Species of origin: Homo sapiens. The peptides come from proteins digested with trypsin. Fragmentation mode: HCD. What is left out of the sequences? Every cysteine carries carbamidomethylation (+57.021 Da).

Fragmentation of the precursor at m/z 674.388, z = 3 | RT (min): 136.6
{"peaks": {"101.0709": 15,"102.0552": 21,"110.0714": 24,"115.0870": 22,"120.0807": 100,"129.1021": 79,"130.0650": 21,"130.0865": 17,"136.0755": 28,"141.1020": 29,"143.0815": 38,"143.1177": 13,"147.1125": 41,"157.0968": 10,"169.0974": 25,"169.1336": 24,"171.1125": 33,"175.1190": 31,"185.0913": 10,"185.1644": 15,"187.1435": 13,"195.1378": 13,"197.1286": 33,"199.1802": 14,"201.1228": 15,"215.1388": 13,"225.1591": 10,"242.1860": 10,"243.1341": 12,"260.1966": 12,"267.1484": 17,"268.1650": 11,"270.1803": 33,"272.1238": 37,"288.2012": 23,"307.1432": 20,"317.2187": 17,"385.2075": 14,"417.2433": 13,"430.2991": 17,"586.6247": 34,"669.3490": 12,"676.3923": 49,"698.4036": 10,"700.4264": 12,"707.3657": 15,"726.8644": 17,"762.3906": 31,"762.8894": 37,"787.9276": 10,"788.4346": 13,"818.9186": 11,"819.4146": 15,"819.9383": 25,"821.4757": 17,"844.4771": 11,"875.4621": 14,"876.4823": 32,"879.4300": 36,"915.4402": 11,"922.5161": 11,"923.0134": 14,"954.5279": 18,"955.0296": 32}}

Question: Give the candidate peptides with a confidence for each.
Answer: IGVLDEGKM[Oxidation]KLDYILGLK - 0.90

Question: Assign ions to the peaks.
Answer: 102.0552 [Imm-E], 129.1021 [y1-H2O], 130.0865 [y1-NH3], 136.0755 [Imm-Y], 143.1177 [a2], 147.1125 [y1], 171.1125 [b2], 242.1860 [a3], 260.1966 [y2], 270.1803 [b3], 317.2187 [y3], 385.2075 [internal-GVLD], 430.2991 [y4], 819.9383 [y14++], 821.4757 [y7], 876.4823 [y15++], 954.5279 [y17++], 955.0296 [y17++ isotope]

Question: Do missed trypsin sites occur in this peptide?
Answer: The missed-cleavage count is 2, with no cut after K8 and K10.

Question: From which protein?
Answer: Small ribosomal subunit protein uS4 (RPS9, P46781), residues 84 to 101.

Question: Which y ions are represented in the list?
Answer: y1, y2, y3, y4, y7, y14, y15 and y17.